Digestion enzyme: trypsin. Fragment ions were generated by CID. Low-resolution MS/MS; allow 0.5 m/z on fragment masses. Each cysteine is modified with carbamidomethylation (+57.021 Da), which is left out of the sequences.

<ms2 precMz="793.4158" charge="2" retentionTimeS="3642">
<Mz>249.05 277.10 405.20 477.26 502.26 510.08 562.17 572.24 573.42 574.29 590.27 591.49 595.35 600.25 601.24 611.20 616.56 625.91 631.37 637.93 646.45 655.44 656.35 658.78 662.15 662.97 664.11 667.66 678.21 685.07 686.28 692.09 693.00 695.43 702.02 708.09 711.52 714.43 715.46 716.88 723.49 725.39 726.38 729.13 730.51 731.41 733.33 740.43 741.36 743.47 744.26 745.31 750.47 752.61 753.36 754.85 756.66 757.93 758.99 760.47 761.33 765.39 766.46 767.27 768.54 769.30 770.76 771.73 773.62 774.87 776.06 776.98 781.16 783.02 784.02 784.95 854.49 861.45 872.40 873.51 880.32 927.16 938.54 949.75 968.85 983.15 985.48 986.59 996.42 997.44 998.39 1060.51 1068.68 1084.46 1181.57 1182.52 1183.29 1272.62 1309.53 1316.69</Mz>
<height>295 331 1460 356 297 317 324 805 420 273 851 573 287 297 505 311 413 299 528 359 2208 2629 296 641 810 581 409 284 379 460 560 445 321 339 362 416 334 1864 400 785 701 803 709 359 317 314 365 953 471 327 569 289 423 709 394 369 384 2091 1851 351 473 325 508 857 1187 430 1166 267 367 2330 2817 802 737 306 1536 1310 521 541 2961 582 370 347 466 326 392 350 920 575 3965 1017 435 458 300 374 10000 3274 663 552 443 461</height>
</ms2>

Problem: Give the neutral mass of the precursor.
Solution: 1584.817 Da, i.e. (m/z − 1.00728) × 2.

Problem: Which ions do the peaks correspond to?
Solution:
611.20: y_5
725.39: y_6 +N
872.40: y_7 +F
985.48: y_8 +I
1084.46: y_9 +V
1181.57: y_10 +P
655.44: y_11++ +Q
277.10: b_2 +YL
405.20: b_3 +Q
502.26: b_4 +P
601.24: b_5 +V
714.43: b_6 +I
861.45: b_7 +F
854.49: y_7-H2O
646.45: y_11-H2O++
249.05: a_2
715.46: b_6 iso1
873.51: y_7 iso1
986.59: y_8 iso1
1182.52: y_10 iso1

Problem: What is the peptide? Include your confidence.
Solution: YLQPVIFNTYEAK - 0.99

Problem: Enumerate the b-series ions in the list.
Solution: b2, b3, b4, b5, b6 and b7.